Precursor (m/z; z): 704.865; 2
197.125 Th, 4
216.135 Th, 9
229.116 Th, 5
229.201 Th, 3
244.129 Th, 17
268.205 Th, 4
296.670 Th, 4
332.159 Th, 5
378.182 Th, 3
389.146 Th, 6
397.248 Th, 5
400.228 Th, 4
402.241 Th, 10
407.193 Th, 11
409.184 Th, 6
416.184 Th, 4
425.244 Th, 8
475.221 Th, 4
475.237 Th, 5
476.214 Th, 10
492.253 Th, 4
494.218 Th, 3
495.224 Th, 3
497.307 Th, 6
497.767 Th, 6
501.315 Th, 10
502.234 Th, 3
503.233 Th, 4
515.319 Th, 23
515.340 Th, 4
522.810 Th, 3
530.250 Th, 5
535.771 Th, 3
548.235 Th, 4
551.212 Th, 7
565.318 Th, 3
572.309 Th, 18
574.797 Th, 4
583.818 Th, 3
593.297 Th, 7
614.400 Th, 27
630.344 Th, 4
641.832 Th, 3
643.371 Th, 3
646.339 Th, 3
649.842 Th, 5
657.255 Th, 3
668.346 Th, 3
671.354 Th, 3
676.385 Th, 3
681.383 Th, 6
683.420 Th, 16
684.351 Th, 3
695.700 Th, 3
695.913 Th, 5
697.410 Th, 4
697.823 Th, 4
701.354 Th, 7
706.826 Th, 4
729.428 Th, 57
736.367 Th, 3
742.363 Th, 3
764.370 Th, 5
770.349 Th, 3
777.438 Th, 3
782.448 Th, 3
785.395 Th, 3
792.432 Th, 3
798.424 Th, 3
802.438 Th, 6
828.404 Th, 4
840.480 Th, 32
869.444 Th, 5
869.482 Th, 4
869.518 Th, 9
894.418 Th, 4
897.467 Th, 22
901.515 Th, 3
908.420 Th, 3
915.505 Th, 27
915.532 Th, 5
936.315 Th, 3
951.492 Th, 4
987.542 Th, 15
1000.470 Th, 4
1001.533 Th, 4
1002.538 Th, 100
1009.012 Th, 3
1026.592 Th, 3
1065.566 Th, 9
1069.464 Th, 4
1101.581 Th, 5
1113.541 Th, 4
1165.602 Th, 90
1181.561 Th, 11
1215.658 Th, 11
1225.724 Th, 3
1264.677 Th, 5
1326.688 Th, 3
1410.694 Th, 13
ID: [Carbamidomethyl]-SVYSWDIVVQR
Posterior probability: 0.75
Not ruled out: none in contention
Fragment ions: 1002.538 is y8, 1165.602 is y9, 729.428 is y6, 614.400 is y5, 915.505 is y7, 244.129 is b2, 407.193 is b3, 476.214 is b4-H2O, 501.315 is y4, 216.135 is a2, 389.146 is internal SWD, 1264.677 is y10, 502.234 is internal SWDI, 908.420 is b7

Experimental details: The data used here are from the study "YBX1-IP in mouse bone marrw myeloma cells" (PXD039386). Material from Mus musculus was analysed. Proteins interacting with YBX1 were immunoprecipitated from total lysate of mouse bone marrow myeloma cells using a YBX1 antibody and identified by mass spectrometry. Sample details: material: bone marrow myeloma cells; treatment: immunoprecipitation with anti-YBX1 antibody; extract: YBX1 immunoprecipitate, in-gel trypsin digest. Enzyme used for proteolysis: trypsin. The spectra come from Q Exactive HF, and fragmentation was by CID.